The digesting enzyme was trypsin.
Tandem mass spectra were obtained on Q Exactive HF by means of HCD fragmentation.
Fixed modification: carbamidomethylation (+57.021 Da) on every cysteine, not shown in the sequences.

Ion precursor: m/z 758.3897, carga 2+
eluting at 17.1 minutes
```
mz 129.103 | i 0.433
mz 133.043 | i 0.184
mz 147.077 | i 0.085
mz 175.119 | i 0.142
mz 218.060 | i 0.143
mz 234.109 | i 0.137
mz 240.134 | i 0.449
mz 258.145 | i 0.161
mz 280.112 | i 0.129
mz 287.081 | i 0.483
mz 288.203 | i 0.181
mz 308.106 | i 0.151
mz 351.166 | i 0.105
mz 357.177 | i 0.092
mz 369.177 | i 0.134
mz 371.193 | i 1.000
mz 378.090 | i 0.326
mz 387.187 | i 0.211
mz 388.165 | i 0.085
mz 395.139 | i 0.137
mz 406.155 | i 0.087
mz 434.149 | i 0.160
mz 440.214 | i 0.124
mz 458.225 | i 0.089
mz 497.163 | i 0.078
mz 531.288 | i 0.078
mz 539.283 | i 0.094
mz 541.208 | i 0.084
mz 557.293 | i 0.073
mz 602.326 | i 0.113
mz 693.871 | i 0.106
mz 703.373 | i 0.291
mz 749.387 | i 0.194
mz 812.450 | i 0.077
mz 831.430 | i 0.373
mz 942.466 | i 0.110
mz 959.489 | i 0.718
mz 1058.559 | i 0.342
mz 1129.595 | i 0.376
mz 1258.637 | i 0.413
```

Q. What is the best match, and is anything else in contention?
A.
1) EKEAVQQTANELR - 0.90

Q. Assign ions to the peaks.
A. y1 at 175.119, y2 at 288.203, y4 at 531.288, y5 at 602.326, y6 at 703.373, y7 at 831.430, y8 at 959.489, y9 at 1058.559, y10 at 1129.595, y11 at 1258.637, y12^2+ at 693.871, b2 at 258.145, b3 at 387.187, b4 at 458.225, b5 at 557.293, y8-NH3 at 942.466, b2-H2O at 240.134, b3-H2O at 369.177, b4-H2O at 440.214, b5-H2O at 539.283, precursor-H2O^2+ at 749.387, NEL internal at 357.177

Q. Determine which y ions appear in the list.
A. y1, y2, y4, y5, y6, y7, y8, y9, y10, y11 and y12.